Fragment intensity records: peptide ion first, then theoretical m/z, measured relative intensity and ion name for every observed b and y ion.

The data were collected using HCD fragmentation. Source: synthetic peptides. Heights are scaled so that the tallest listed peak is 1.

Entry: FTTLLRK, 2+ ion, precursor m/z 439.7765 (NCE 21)
147.11(0.06) = y1
249.12(0.41) = b2
303.21(0.05) = y2
315.72(0.22) = y5^2
350.17(0.03) = b3
366.24(0.27) = y6^2
416.30(0.16) = y3
463.26(0.02) = b4
529.38(0.18) = y4
630.43(1.00) = y5
731.48(0.21) = y6

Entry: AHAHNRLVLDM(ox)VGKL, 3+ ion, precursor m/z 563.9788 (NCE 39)
132.10(0.09) = y1
209.10(1.00) = b2
260.20(0.15) = y2
280.14(0.23) = b3
317.22(0.11) = y3
344.18(0.10) = b6^2
400.72(0.16) = b7^2
416.29(0.02) = y4
417.20(0.03) = b4
450.25(0.20) = b8^2
506.79(0.06) = b9^2
564.31(0.60) = b10^2
637.82(0.12) = b11^2
687.36(0.02) = b12^2
741.42(0.02) = y13^2
800.43(0.02) = b7
899.50(0.04) = b8
1012.58(0.02) = b9
1127.61(0.07) = b10

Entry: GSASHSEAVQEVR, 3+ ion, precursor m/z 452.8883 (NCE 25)
145.06(0.16) = b2
175.12(0.18) = y1
216.10(0.06) = b3
266.15(0.15) = y4^2
274.19(0.12) = y2
315.68(0.12) = y5^2
403.23(0.30) = y3
527.77(0.10) = y9^2
531.29(1.00) = y4
571.28(0.17) = y10^2
606.80(0.53) = y11^2
727.30(0.60) = b8
826.37(0.11) = b9
917.47(0.08) = y8

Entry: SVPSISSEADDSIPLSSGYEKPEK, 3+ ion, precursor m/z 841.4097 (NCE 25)
147.11(0.04) = y1
187.11(0.27) = b2
284.16(0.02) = b3
371.19(0.02) = b4
373.21(0.15) = y3
469.23(0.02) = y8^2
484.28(0.02) = b5
501.30(0.08) = y4
512.75(0.09) = y9^2
571.31(0.01) = b6
617.82(1.00) = y11^2
630.35(0.03) = y5
674.36(0.03) = y12^2
717.88(0.04) = y13^2
775.39(0.06) = y14^2
793.41(0.03) = y6
832.90(0.08) = y15^2
850.43(0.08) = y7
868.42(0.14) = y16^2
932.94(0.08) = y17^2
937.46(0.10) = y8
976.46(0.24) = y18^2
1019.98(0.59) = y19^2
1024.49(0.16) = y9
1076.52(0.19) = y20^2
1120.03(0.24) = y21^2
1137.58(0.04) = y10
1168.56(0.60) = y22^2
1234.63(0.58) = y11
1347.72(0.02) = y12
1434.75(0.02) = y13

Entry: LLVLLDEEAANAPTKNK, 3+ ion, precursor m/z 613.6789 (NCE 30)
131.08(0.01) = y2^2
147.11(0.07) = y1
227.18(0.86) = b2
261.16(0.08) = y2
294.18(0.03) = y5^2
326.24(0.33) = b3
386.72(0.01) = y7^2
389.25(0.03) = y3
439.33(0.07) = b4
457.76(0.02) = y9^2
490.30(0.01) = y4
522.28(0.04) = y10^2
586.80(0.11) = y11^2
587.35(0.22) = y5
644.31(0.40) = y12^2
658.39(0.09) = y6
700.85(0.79) = y13^2
757.40(0.79) = y14^2
772.43(0.13) = y7
806.93(1.00) = y15^2
843.47(0.12) = y8
863.47(0.12) = y16^2
914.51(0.14) = y9
1043.55(0.07) = y10
1172.59(0.05) = y11
1287.62(0.09) = y12
1400.70(0.04) = y13

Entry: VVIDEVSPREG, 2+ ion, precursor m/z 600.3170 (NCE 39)
199.14(0.85) = b2
273.14(0.01) = y5^2
312.23(0.02) = b3
361.18(0.04) = y3
427.26(0.03) = b4
458.24(0.43) = y4
545.27(0.63) = y5
556.30(0.01) = b5
644.34(0.58) = y6
773.38(0.74) = y7
888.41(1.00) = y8
1001.49(0.83) = y9
1100.56(0.08) = y10

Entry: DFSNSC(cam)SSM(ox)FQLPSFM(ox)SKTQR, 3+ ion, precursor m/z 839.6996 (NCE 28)
175.12(0.07) = y1
263.10(0.46) = b2
303.18(0.03) = y2
350.13(0.16) = b3
404.23(0.11) = y3
457.23(0.04) = y7^2
464.18(0.06) = b4
500.75(0.06) = y8^2
532.32(0.02) = y4
549.27(1.00) = y9^2
551.21(0.13) = b5
605.82(0.28) = y10^2
619.35(0.06) = y5
669.85(0.06) = y11^2
743.38(0.12) = y12^2
766.39(0.04) = y6
816.90(0.09) = y13^2
860.41(0.18) = y14^2
903.93(0.33) = y15^2
913.46(0.04) = y7
983.94(0.28) = y16^2
1000.49(0.04) = y8
1027.46(0.30) = y17^2
1084.48(0.19) = y18^2
1097.54(0.78) = y9
1128.00(0.26) = y19^2
1210.62(0.10) = y10
1338.68(0.05) = y11
1485.75(0.04) = y12

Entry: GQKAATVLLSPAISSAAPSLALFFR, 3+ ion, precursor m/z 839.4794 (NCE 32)
175.12(0.11) = y1
456.26(0.08) = b5
475.78(0.09) = y8^2
569.33(0.06) = b12^2
582.34(0.08) = y4
653.38(0.07) = y5
656.37(0.09) = b7
769.46(0.11) = b8
882.54(0.07) = b9
950.55(1.00) = y8
969.57(0.11) = b10
1021.58(0.35) = y9
1092.62(0.18) = y10
1137.66(0.08) = b12
1179.65(0.15) = y11
1266.68(0.26) = y12

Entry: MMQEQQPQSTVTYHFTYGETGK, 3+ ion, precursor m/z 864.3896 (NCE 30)
204.13(0.08) = y2
263.09(0.17) = b2
305.18(0.23) = y3
391.15(0.28) = b3
491.25(0.22) = y5
520.19(0.07) = b4
648.25(0.17) = b5
654.31(0.05) = y6
755.36(0.21) = y7
776.31(0.06) = b6
795.88(0.08) = y14^2
902.43(0.24) = y8
908.43(1.00) = y16^2
1039.48(0.21) = y9
1202.55(0.10) = y10
1303.60(0.20) = y11